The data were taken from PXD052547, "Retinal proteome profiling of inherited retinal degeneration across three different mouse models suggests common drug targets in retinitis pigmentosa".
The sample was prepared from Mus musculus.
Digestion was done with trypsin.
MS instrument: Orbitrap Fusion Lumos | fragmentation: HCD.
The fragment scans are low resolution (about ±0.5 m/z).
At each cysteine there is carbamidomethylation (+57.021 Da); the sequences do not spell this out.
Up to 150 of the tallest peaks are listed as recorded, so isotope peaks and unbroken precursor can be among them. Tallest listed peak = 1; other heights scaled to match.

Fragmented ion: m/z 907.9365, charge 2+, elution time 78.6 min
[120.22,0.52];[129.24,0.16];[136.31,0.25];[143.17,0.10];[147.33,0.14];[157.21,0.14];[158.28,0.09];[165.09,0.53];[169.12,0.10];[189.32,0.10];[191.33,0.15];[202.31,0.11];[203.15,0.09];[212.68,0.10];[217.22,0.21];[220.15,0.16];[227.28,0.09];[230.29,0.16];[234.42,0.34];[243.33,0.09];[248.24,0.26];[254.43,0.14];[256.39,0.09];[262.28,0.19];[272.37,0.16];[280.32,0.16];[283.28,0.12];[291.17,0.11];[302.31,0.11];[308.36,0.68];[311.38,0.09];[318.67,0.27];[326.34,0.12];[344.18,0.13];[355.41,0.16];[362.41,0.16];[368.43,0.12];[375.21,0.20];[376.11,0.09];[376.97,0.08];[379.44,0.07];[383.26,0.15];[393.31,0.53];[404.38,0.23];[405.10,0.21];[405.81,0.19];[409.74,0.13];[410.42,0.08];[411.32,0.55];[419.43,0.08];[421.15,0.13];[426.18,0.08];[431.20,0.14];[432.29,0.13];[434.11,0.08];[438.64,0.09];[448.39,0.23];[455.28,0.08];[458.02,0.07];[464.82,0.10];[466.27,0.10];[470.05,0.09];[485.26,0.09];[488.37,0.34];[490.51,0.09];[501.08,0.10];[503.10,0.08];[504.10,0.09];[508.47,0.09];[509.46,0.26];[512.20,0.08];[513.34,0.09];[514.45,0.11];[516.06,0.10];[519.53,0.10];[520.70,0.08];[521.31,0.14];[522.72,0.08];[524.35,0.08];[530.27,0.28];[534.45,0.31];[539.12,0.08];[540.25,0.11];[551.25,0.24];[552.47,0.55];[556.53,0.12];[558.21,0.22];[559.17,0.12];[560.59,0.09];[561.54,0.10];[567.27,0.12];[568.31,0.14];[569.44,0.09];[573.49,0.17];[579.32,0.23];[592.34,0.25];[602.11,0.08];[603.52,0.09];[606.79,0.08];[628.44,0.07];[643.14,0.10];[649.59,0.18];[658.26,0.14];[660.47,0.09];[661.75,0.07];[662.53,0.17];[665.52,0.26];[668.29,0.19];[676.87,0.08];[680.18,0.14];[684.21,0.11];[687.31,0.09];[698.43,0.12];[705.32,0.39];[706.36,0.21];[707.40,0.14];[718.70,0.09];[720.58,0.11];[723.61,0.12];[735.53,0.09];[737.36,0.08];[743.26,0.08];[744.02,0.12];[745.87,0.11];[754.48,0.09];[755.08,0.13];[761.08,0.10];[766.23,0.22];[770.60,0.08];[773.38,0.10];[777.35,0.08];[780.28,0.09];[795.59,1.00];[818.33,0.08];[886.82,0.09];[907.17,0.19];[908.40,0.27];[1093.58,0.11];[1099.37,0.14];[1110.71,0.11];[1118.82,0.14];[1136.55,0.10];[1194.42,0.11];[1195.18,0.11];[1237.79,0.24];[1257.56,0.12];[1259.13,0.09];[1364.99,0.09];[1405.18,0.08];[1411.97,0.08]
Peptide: CSYFFDEAPPILLDK
Match confidence: 0.99
Molecular formula: C85H123N17O25S | Calculated mass: 1813.8597 Da | Error: -0.7 ppm | Share of listed intensity explained: 24% | From protein: Retinol-binding protein 3 (Rbp3, P49194) | Residues: 1094-1108 | Organism: Mus musculus | Precursor neutral mass: 1813.858 Da | Order not fixed by the main ion series: C1-S2, D6-E7, P10-I11
Matched peaks: y1 +K at 147.33 | y2 +D at 262.28 | y3 +L at 375.21 | y4 +L at 488.37 | y6 +PI at 698.43 | y7 +P at 795.59 | y8++ +A at 434.11 | y10 +DE at 1110.71 | b2 +CS at 248.24 | b3 +Y at 411.32 | b4 +F at 558.21 | b5 +F at 705.32 | b3-H2O at 393.31 | b4-H2O at 540.25 | b5-H2O at 687.31 | a2 at 220.15 | a3 at 383.26 | a4 at 530.27 | Imm-F at 120.22 | b5 M+1 at 706.36